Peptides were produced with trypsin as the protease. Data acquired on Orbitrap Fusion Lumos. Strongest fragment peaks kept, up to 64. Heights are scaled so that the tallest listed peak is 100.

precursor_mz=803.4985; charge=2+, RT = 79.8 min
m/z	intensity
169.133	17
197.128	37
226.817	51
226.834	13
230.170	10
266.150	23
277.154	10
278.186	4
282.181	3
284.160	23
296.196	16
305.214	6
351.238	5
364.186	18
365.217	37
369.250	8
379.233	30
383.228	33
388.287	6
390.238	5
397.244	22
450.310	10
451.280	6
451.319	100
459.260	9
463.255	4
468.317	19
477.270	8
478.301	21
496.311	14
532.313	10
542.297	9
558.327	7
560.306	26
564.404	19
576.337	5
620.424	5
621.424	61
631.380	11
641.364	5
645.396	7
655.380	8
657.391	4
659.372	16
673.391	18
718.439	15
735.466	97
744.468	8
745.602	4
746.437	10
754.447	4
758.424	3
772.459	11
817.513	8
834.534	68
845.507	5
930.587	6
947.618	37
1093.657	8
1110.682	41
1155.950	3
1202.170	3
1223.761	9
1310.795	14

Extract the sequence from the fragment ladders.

Converting the precursor at m/z 803.4985 (2+) to neutral mass gives 1604.982 Da.

y ladder, starting at 19.018 for water plus a proton, read from the C-terminus:
y1 451.319: +432.301 = K(+304.21)
y2 564.404: +113.085 = L/I
y3 621.424: +57.020 = G
y4 735.466: +114.042 = N
y5 834.534: +99.068 = V
y6 947.618: +113.084 = L/I
y7 1110.682: +163.064 = Y
y8 1223.761: +113.079 = L/I
y9 1310.795: +87.034 = S
From the final y ion to the whole peptide (MH+): 295.19 = an unresolved gap

The b ladder begins at 1.007 (a proton) and is read from the N-terminus:
b2 197.128: +196.121 = a gap that could be P + V
b3 296.196: +99.068 = V
b4 383.228: +87.032 = S
b5 496.311: +113.083 = L/I
b6 659.372: +163.061 = Y
b7 772.459: +113.087 = L/I

What the steps support is <196.121>VSLYLVNGLK[TMTpro]; they leave the rest open. L stands for leucine or isoleucine, which have the same mass.

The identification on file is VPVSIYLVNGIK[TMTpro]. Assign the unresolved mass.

VP weighs 196.121, for the gap of 196.121.
Total: 1604.983 Da calculated, 1604.982 Da from the precursor.

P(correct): 0.99
Peak assignments: y1 (451.319), y4 (735.466), y5 (834.534), y3 (621.424), y7 (1110.682), y6 (947.618), b2 (197.128), b4-H2O (365.217), b4 (383.228), PVSIY internal (560.306), PVS-H2O internal (266.150), PVS internal (284.160), PVSI internal (397.244), b5-H2O (478.301), a5 (468.317), y2 (564.404), PVSIYL internal (673.391), SIY internal (364.186), a2 (169.133), b6 (659.372), b3 (296.196), y4-NH3 (718.439), b5 (496.311), y9 (1310.795), b7 (772.459), a6 (631.380), IY internal (277.154), y8 (1223.761), a7 (744.468), SIYL internal (477.270), y5-NH3 (817.513), y7-NH3 (1093.657), cleaved tag (305.214), y6-NH3 (930.587), IYL internal (390.238), b6-H2O (641.364), b7-H2O (754.447), VSIY internal (463.255), b3-H2O (278.186)